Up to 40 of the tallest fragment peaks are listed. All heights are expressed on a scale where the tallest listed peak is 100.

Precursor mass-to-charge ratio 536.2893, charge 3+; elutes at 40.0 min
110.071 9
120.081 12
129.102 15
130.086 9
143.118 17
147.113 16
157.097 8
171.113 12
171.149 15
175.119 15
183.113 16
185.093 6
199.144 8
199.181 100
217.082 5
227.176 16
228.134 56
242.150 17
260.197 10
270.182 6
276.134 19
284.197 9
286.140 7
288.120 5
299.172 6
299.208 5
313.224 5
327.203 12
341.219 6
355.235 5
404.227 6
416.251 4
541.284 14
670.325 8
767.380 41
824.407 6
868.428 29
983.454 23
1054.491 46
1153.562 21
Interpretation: IIGAVVADTPEHTQR, 99%
Modifications: none
Elemental formula: C69H115N21O23
Mass error: -0.9 ppm
Explained intensity: 79%
Bond coverage: 12 of 14
Taxon: Homo sapiens
Measured neutral mass: 1605.846 Da
Peaks accounted for:
110.071 9 Imm-H
120.081 12 ?
129.102 15 ?
130.086 9 ?
143.118 17 int(IG-CO)
147.113 16 ?
157.097 8 ?
171.113 12 int(IG)
171.149 15 int(VV-CO)
175.119 15 y1
183.113 16 ?
185.093 6 ?
199.144 8 int(VV)
199.181 100 a2
217.082 5 int(DT)
227.176 16 b2
228.134 56 int(GAV)
242.150 17 int(IGA)
260.197 10 ?
270.182 6 int(AVV)
276.134 19 ?
284.197 9 b3
286.140 7 int(VAD)
288.120 5 int(ADT)
299.172 6 ?
299.208 5 ?
313.224 5 ?
327.203 12 int(GAVV)
341.219 6 int(IGAV)
355.235 5 b4
404.227 6 y3
416.251 4 ?
541.284 14 y4
670.325 8 y5
767.380 41 y6
824.407 6 ?
868.428 29 y7
983.454 23 y8
1054.491 46 y9
1153.562 21 y10

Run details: Origin (species): Homo sapiens. Sample conditions: clinical group: histologically normal; time: adult; material: liver; extract: basic reversed-phase peptide fractionation; method: basic reversed-phase fractionation, LTQ Orbitrap Elite; fraction: 23. Spectra were acquired by HCD fragmentation.